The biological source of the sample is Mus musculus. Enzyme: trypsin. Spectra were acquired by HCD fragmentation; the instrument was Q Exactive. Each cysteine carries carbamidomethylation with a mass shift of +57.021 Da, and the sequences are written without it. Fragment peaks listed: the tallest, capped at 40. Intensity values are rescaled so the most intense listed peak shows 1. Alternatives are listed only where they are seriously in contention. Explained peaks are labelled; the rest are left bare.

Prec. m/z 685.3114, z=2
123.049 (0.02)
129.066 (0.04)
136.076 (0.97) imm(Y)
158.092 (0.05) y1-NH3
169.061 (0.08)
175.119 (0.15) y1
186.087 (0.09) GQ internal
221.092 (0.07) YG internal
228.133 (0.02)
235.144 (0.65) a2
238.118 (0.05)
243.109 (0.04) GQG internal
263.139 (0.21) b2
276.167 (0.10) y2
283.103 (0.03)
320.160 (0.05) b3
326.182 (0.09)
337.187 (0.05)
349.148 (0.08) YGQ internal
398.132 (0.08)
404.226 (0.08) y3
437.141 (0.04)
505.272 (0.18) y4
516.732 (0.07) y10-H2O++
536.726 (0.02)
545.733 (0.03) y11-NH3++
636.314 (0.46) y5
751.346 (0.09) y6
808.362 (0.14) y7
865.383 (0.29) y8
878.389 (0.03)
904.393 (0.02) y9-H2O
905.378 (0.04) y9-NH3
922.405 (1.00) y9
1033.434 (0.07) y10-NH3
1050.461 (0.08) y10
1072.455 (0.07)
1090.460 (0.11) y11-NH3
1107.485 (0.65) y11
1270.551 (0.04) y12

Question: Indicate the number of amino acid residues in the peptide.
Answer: 13 residues.

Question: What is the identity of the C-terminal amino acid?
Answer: Arginine, written R.

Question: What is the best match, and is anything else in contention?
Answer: VYGQGGGDMTQTR 99%

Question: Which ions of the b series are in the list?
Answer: b2 and b3.

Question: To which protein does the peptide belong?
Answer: Svs2 protein (Semg1, Q3B802), residues 71 to 83 (shared; other genes: 1).

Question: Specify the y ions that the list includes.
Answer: y1, y2, y3, y4, y5, y6, y7, y8, y9, y10, y11 and y12.

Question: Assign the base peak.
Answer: The m/z 922.405 peak is y9, meaning the last 9 residues (GGGDMTQTR), charge 1+.